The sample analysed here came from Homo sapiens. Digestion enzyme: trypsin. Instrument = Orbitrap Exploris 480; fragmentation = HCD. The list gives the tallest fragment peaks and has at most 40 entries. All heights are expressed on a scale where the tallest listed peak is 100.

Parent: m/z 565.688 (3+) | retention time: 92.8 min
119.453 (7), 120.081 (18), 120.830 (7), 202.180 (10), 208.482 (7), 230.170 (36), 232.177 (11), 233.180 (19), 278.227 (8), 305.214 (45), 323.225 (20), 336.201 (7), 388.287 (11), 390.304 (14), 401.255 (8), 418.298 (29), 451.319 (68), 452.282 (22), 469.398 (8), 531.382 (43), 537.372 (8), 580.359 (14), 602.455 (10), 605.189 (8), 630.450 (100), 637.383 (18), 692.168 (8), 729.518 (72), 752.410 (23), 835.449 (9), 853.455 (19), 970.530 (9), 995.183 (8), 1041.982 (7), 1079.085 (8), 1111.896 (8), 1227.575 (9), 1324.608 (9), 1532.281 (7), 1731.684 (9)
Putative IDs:
  (tmtpro)-ILVVITDGEK(tmtpro) - 99%
Elemental formula: C65[13C]14H137N13[15N]4O22 | Theoretical neutral mass: 1694.0475 Da | Explained intensity: 61% | Backbone bonds with an ion: 9 of 9 | Source protein: Integrin alpha-M (ITGAM, P11215) | Measured neutral mass: 1694.042 Da | Stretches of unproven order: none
Ion assignments:
- 305.214: intact tag
- 390.304: a_1
- 418.298: b_1
- 451.319: y_1
- 531.382: b_2
- 580.359: y_2
- 602.455: a_3
- 630.450: b_3
- 637.383: y_3
- 729.518: b_4
- 752.410: y_4
- 835.449: y_5-H2O
- 853.455: y_5